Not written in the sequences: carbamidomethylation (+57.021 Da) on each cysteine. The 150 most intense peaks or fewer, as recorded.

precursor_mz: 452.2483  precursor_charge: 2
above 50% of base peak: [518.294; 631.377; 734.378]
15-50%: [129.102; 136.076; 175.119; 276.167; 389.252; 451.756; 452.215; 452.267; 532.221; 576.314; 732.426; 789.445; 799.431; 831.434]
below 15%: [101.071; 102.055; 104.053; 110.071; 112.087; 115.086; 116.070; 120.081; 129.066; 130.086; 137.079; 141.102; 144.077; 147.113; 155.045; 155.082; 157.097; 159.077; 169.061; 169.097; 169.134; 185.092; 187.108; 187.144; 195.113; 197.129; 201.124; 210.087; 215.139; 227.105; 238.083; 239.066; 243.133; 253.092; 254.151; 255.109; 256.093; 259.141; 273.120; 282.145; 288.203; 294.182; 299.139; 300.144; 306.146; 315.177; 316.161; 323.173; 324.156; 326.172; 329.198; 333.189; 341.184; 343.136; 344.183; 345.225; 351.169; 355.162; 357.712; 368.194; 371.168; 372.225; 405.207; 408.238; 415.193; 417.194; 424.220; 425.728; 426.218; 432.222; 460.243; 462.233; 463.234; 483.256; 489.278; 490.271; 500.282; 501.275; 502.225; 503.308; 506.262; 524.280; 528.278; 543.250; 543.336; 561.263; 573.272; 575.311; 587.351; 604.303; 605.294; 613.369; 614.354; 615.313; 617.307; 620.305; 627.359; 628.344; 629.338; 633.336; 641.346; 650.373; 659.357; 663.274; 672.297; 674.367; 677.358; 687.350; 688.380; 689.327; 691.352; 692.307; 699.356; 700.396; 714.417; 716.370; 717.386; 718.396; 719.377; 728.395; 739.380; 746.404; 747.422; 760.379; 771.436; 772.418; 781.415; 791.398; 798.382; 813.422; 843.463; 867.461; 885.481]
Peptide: NGTLEITR
Confidence: 99%
Matched intensity: 36%
Backbone bonds with an ion: 7 of 7
Order taken from the database: none
What each peak is:
- 175.119: y1
- 276.167: y2
- 389.252: y3
- 518.294: y4
- 631.377: y5
- 732.426: y6
- 789.445: y7
- 273.120: b3
- 259.141: y2-NH3
- 372.225: y3-NH3
- 500.282: y4-H2O
- 613.369: y5-H2O
- 614.354: y5-NH3
- 714.417: y6-H2O
- 357.712: y6-H2O^2+
- 771.436: y7-H2O
- 772.418: y7-NH3
- 155.045: b2-NH3
- 255.109: b3-H2O
- 256.093: b3-NH3
- 368.194: b4-H2O
- 144.077: a2
- 326.172: int. TLE-H2O
- 344.183: int. TLE
- 102.055: imm(E)
- 112.087: imm(R-NH3)

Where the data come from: Sample conditions: organism: Cuerna striata; material: spermatostyles (pooled from several males); extract: SDS-PAGE gel slice, in-gel tryptic digest; fraction: gel slice 3. Cleaved with trypsin. The instrument used was Orbitrap Fusion Lumos.